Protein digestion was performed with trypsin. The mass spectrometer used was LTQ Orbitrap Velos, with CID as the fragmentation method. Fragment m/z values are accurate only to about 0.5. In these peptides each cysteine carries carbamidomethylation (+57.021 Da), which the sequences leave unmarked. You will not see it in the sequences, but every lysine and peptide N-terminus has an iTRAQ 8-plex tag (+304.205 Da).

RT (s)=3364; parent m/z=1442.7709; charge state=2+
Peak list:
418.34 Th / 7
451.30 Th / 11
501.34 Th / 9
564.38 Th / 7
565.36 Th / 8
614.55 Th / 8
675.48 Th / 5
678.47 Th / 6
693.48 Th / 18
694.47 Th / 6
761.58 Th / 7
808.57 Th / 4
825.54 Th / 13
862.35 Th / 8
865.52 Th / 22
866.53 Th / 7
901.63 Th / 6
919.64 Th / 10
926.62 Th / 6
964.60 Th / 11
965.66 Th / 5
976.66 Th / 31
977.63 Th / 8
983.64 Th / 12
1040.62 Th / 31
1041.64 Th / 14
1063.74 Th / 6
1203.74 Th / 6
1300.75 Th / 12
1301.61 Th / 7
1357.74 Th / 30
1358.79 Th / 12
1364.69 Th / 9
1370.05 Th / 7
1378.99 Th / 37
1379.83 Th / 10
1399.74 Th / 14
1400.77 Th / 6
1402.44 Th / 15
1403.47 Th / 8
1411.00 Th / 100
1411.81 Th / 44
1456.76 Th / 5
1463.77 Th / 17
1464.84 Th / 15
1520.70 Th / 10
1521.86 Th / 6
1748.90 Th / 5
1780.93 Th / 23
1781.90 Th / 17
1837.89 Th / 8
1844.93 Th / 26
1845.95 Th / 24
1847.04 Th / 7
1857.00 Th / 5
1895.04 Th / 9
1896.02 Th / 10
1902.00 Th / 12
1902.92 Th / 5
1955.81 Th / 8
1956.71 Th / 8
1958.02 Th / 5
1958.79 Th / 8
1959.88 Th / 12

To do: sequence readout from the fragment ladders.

Taking the precursor at m/z 1442.7709 with its charge of 2+, we get a neutral mass of 2883.527 Da.

The y series goes from the C-terminus, and its starting value is water plus a proton (19.018):
y1 451.30: +432.28 = K(+304.21)
y2 564.38: +113.08 = L/I
y3 693.48: +129.10 = E
y4 808.57: +115.09 = D
y5 865.52: +56.95 = G
y6 964.60: +99.08 = V
y7 1063.74: +99.14 = V
y 1364.69: +300.95 = tentatively D + W, order unknown
y 1844.93: +480.24 = a stretch of undetermined residues
y 1902.00: +57.07 = G
Taking the last y ion from MH+ leaves 982.53 = a stretch of undetermined residues

Starting from a proton (1.007), the b series reads from the N-terminus:
b1 418.34: +417.33 = L/I with the terminal +304.21
b2 565.36: +147.02 = perhaps F, or M(+15.99)
b3 678.47: +113.11 = L/I
b4 825.54: +147.07 = F
b5 926.62: +101.08 = T
b6 983.64: +57.02 = G
b7 1040.62: +56.98 = G
b 1463.77: +423.15 = a stretch of undetermined residues
b 1520.70: +56.93 = G

From these steps alone: L[gap 147.02]LFTGG[gap 423.15]G[gap 300.95]VVGDELK. L = Leu or Ile.

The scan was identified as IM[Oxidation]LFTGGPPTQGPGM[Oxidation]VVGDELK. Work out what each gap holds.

147.02 Da is M[Oxidation], whose residues add up to 147.035.
423.15 Da is PPTQ, whose residues add up to 423.212.
300.95 Da is PGM[Oxidation], whose residues add up to 301.110.
Its calculated mass is 2883.534 Da, and the precursor gives 2883.527.

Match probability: 99%
Peaks accounted for: 1040.62 is b7; 1844.93 is y15; 1845.95 is y15 M+1; 865.52 is y5; 693.48 is y3; 1463.77 is b11; 1464.84 is b11 M+1; 1041.64 is b7 M+1; 825.54 is b4; 983.64 is b6; 1902.00 is y16; 964.60 is y6; 451.30 is y1; 1520.70 is b12; 1364.69 is y10; 565.36 is b2; 866.53 is y5 M+1; 418.34 is b1; 564.38 is y2; 678.47 is b3; 926.62 is b5; 1063.74 is y7; 694.47 is y3 M+1; 1521.86 is b12 M+1; 675.48 is y3-H2O; 808.57 is y4